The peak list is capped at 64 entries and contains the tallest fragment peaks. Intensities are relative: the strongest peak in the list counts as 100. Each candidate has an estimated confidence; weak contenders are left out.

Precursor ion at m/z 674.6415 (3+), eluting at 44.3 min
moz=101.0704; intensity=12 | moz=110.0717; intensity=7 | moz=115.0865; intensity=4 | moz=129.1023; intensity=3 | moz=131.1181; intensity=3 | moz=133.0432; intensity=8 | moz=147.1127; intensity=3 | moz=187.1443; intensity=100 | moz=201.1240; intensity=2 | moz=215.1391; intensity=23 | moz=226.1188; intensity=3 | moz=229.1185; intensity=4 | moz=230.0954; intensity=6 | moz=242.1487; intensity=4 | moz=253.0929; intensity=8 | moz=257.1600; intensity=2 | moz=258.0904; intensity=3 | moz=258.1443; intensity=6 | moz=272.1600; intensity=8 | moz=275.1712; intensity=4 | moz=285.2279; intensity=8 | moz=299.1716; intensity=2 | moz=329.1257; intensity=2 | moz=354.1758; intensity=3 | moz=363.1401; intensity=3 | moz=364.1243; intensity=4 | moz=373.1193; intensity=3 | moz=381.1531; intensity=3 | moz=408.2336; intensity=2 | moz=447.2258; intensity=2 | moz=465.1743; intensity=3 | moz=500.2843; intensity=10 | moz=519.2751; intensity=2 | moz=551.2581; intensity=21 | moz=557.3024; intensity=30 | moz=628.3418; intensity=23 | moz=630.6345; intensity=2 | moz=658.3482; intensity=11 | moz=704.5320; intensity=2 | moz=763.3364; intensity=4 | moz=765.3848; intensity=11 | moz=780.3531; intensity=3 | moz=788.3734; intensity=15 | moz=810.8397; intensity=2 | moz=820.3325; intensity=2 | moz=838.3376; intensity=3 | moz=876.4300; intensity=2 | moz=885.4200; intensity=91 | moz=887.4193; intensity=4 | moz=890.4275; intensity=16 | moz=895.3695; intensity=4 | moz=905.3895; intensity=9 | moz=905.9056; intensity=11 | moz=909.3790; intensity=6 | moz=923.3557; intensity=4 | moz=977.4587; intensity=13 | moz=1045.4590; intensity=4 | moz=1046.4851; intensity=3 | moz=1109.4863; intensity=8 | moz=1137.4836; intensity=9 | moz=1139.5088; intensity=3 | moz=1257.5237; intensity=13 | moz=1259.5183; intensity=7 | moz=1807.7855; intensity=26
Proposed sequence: TLGIQHDPDC(+57.02)PC(+57.02)AGPQQK
Confidence in the match: high
Modified residues: carbamidomethylation on C10 and carbamidomethylation on C12
Molecular formula: C83H132N26O29S2
Theoretical neutral mass: 2020.9095 Da
Error: -3.4 ppm
Matched intensity: 74%
Backbone bonds with an ion: 11 of 17
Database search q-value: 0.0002
Residues the ladder does not order: T1-L2, I4-D7, P8-D9, P15-Q16
Annotated peaks: imm(Q) 101.0704 | imm(H) 110.0717 | y1-H2O 129.1023 | imm(C(cam)) 133.0432 | y1 147.1127 | a2 187.1443 | b2 215.1391 | internal-PQ 226.1188 | internal-C(+57.02)P-CO 230.0954 | internal-IQ 242.1487 | internal-HD 253.0929 | y2-H2O 257.1600 | internal-C(+57.02)P 258.0904 | y2-NH3 258.1443 | b3 272.1600 | y2 275.1712 | internal-GIQ 299.1716 | internal-PC(+57.02)A 329.1257 | internal-PQQ 354.1758 | internal-PDC(+57.02) 373.1193 | internal-QHD 381.1531 | internal-HDPD 465.1743 | y4 500.2843 | y5 557.3024 | y6 628.3418 | b7 765.3848 | y7 788.3734 | y14-NH3++ 810.8397 | y8 885.4200 | b9 977.4587 | y9 1045.4590 | b10 1137.4836 | y11 1257.5237 | y16 1807.7855

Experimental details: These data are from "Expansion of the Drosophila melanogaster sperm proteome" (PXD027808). This sample is of Drosophila melanogaster origin. Proteomic analysis of sperm isolated from seminal vesicles of Drosophila melanogaster males to expand the sperm proteome. Sperm came from 7-day-old virgin and mated males, about 300 males pooled per replicate, with two biological replicates per condition planned. Conditions of this sample: strain: w1118; material: sperm from seminal vesicles; time: 7 days old; medium: cornmeal medium. For digestion, trypsin was used. The spectra were recorded on Q Exactive.